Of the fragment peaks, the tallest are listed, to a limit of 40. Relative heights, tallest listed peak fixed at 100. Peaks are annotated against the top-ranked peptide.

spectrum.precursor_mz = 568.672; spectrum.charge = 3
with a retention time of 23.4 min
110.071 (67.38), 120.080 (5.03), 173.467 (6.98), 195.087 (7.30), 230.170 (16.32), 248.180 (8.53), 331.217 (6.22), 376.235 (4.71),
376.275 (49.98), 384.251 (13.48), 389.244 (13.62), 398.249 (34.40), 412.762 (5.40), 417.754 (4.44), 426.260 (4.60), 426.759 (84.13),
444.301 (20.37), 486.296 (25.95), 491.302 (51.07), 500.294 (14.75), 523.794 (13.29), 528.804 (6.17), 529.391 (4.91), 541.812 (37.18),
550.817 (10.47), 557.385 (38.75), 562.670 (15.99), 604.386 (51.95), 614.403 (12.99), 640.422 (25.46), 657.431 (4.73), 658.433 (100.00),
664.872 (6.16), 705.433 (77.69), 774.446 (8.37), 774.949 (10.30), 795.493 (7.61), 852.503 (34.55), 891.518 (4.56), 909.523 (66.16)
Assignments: immonium H 110.071 | immonium F 120.080 | internal HG 195.087 | cleaved tag 230.170 | b1+ 331.217 | y1+ 376.275 | b5-H2O++ 389.244 | b5++ 398.249 | b6-H2O++ 417.754 | b6++ 426.759 | b2+ 444.301 | y2+ 491.302 | b7++ 500.294 | y7++ 523.794 | a3+ 529.391 | b8-H2O++ 541.812 | b8++ 550.817 | b3+ 557.385 | p-H2O+++ 562.670 | y3+ 604.386 | b4-H2O+ 640.422 | b4+ 658.433 | b10++ 664.872 | y4+ 705.433 | b5+ 795.493 | p++ 852.503 | y6-H2O+ 891.518 | y6+ 909.523
Match: (+229.16)-TLITHGFTLDK(+229.16), probability 0.99
Chemical formula: C73[13C]8H132N16[15N]2O21
Monoisotopic mass: 1703.0024 Da
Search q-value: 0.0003
Protein: Isoleucine--tRNA ligase, mitochondrial (CTHT_0073700, G0SHX4)
Location: 1010-1020
Residues whose order the peaks leave open: none

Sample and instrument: Species of origin: Thermochaetoides thermophila. The enzyme used for digestion was trypsin. Fragmentation: HCD; instrument: Q Exactive Plus.